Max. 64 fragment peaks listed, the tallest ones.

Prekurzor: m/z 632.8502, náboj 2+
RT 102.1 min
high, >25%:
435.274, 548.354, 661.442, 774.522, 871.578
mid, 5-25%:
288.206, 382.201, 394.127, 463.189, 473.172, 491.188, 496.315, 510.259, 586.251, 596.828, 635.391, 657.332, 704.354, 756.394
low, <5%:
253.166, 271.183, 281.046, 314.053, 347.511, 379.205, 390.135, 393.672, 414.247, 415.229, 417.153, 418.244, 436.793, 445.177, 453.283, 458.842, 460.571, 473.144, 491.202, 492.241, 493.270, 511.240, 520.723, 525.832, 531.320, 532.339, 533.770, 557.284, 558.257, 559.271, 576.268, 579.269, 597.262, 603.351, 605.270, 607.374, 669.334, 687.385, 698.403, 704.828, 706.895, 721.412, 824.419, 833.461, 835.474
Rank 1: EC(triox)LPLIIFLR
How sure: 90%
Error: -3.0 ppm; Explained intensity: 69%; Bonds covered: 7 of 9; Protein's organism: Homo sapiens; Neutral mass: 1263.686 Da
Fragment annotation: 281.046 b2, 288.206 y2, 394.127 b3, 418.244 y3-NH3, 435.274 y3, 463.189 a4, 473.172 b4-H2O, 491.188 b4, 531.320 y4-NH3, 548.354 y4, 586.251 b5-H2O, 661.442 y5, 774.522 y6, 871.578 y7

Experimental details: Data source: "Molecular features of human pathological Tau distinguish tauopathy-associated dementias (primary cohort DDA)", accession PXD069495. Material from Homo sapiens was analysed. Sample details: material: cerebral cortex; clinical group: Alzheimer disease; extract: sarkosyl-insoluble fraction. Proteolysis was carried out with trypsin. What were the spectra measured on? timsTOF Pro.